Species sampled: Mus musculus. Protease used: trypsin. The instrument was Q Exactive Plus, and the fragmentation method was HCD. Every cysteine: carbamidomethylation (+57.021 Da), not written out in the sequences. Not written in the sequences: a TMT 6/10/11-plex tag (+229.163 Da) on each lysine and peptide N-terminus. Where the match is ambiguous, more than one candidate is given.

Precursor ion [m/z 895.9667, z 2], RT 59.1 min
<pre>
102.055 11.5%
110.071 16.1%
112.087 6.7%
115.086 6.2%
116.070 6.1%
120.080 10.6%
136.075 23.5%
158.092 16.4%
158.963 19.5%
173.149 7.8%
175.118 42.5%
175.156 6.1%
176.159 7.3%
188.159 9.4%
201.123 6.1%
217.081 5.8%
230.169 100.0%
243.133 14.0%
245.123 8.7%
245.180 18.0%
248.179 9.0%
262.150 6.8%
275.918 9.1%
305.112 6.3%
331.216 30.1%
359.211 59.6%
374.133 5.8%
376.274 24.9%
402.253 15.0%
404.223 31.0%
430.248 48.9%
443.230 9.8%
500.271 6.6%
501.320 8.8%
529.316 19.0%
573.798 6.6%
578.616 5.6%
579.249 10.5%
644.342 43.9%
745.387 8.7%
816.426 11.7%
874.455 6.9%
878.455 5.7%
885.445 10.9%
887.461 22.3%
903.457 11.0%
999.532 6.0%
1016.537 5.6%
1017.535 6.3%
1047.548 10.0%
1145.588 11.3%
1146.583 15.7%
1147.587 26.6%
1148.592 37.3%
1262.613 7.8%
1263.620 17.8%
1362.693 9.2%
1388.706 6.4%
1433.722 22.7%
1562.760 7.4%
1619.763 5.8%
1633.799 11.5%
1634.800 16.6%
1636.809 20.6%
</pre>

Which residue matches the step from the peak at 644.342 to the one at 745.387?
They sit 101.045 apart, and that matches threonine (T) (residue mass 101.048).

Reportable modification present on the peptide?
None to report.

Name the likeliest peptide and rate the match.
EAVDTASLELEAASR (99%)

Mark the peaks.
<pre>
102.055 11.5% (imm E)
110.071 16.1% (unassigned)
112.087 6.7% (imm R-NH3)
115.086 6.2% (unassigned)
116.070 6.1% (unassigned)
120.080 10.6% (unassigned)
136.075 23.5% (unassigned)
158.092 16.4% (y1-NH3)
158.963 19.5% (unassigned)
173.149 7.8% (unassigned)
175.118 42.5% (y1)
175.156 6.1% (unassigned)
176.159 7.3% (unassigned)
188.159 9.4% (unassigned)
201.123 6.1% (int. SL)
217.081 5.8% (int. DT)
230.169 100.0% (tag ion)
243.133 14.0% (int. LE)
245.123 8.7% (y2-NH3)
245.180 18.0% (unassigned)
248.179 9.0% (unassigned)
262.150 6.8% (y2)
275.918 9.1% (unassigned)
305.112 6.3% (unassigned)
331.216 30.1% (a1)
359.211 59.6% (b1)
374.133 5.8% (unassigned)
376.274 24.9% (unassigned)
402.253 15.0% (a2)
404.223 31.0% (y4)
430.248 48.9% (b2)
443.230 9.8% (unassigned)
500.271 6.6% (unassigned)
501.320 8.8% (a3)
529.316 19.0% (b3)
573.798 6.6% (unassigned)
578.616 5.6% (unassigned)
579.249 10.5% (unassigned)
644.342 43.9% (b4)
745.387 8.7% (b5)
816.426 11.7% (b6)
874.455 6.9% (unassigned)
878.455 5.7% (unassigned)
885.445 10.9% (b7-H2O)
887.461 22.3% (parent-NH3(2+))
903.457 11.0% (b7)
999.532 6.0% (unassigned)
1016.537 5.6% (b8)
1017.535 6.3% (b8 isotope)
1047.548 10.0% (unassigned)
1145.588 11.3% (b9)
1146.583 15.7% (b9 isotope)
1147.587 26.6% (y11)
1148.592 37.3% (y11 isotope)
1262.613 7.8% (y12)
1263.620 17.8% (unassigned)
1362.693 9.2% (unassigned)
1388.706 6.4% (unassigned)
1433.722 22.7% (unassigned)
1562.760 7.4% (unassigned)
1619.763 5.8% (unassigned)
1633.799 11.5% (unassigned)
1634.800 16.6% (unassigned)
1636.809 20.6% (unassigned)
</pre>

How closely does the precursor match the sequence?
Compared with the calculated m/z (895.9703), the error amounts to -4.0 ppm.

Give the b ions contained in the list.
b1, b2, b3, b4, b5, b6, b7, b8 and b9.

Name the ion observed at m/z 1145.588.
m/z 1145.588 is due to b9, that is, the first 9 residues (EAVDTASLE), charge 1+.